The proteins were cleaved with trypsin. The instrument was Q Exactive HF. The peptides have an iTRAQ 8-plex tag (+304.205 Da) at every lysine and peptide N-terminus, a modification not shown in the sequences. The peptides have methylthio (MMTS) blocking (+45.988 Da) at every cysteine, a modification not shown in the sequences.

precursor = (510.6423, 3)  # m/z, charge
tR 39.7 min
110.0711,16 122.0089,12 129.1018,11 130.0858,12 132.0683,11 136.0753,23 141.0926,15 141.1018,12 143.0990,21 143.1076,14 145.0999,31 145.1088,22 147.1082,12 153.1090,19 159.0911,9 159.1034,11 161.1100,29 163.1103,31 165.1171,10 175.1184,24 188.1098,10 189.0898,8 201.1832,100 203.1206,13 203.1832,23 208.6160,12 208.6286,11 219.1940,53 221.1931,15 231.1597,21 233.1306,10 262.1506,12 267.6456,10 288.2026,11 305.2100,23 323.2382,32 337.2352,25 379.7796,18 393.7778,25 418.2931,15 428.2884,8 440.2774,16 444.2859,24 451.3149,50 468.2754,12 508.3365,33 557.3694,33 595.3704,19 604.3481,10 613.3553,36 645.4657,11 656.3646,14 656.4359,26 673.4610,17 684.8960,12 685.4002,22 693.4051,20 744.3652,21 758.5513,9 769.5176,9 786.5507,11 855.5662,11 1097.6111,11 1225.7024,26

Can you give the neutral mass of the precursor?
1528.905 Da = 3 × (m/z − 1.00728).

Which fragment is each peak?
451.3149 → y1
508.3365 → y2
595.3704 → y3
744.3652 → y4
231.1597 → b1^2
673.4610 → b3
337.2352 → b3^2
786.5507 → b4
393.7778 → b4^2
468.2754 → b5^2
557.3694 → b2-17
656.4359 → b3-17
769.5176 → b4-17
645.4657 → a3
758.5513 → a4
305.2100 → tag ion

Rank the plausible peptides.
* RLVLCSGK 99%

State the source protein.
2-oxoglutarate dehydrogenase, mitochondrial (CFC21_021450, A0A9R1J717), residues 893 to 900; number of other genes with the same peptide: 5.

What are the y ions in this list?
y1, y2, y3 and y4.